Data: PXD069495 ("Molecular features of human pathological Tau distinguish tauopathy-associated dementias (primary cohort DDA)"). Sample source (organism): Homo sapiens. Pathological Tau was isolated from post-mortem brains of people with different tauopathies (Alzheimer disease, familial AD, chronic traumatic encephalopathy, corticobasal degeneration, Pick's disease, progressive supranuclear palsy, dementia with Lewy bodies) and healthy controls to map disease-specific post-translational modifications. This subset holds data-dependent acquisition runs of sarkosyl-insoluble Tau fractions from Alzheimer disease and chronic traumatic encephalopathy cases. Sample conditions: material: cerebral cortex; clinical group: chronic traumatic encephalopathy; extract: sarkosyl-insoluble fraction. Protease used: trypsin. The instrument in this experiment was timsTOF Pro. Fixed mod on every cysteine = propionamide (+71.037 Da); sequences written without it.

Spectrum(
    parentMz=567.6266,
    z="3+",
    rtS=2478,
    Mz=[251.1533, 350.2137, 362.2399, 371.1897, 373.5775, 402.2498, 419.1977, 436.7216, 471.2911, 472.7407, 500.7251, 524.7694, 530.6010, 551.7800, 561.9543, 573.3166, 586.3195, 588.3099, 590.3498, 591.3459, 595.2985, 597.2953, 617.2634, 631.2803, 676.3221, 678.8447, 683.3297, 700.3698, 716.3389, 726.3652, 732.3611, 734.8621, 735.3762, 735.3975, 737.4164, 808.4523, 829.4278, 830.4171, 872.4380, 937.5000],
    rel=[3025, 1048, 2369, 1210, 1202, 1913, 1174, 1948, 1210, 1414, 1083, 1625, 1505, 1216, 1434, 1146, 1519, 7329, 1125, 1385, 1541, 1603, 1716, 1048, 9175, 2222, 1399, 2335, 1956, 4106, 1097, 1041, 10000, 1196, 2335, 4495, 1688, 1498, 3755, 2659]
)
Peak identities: {"402.2498": "y4+", "588.3099": "y6+", "735.3762": "y7+", "872.4380": "y8+", "436.7216": "y8++", "676.3221": "y13++", "251.1533": "b2+", "350.2137": "b3+", "829.4278": "b8+", "726.3652": "b14-H2O++", "561.9543": "precursor-NH3+++"}
Likeliest peptide: LHVYSSAAHFADVAGR
ID confidence: very likely, 90%
Elemental formula: C76H113N23O22 | Bonds covered: 6 of 15 | Taxon: Homo sapiens | Neutral mass: 1699.858 Da | Residues the ladder does not order: L1-H2, Y4-A8, A11-D12, V13-R16
Probably co-isolated: KQTIDNSQGAYQEAFDISKK (4+), giving y3+ 362.2399, b4+ 471.2911, b5+ 586.3195, y5+ 590.3498, y6+ 737.4164, y7+ 808.4523, y8+ 937.5000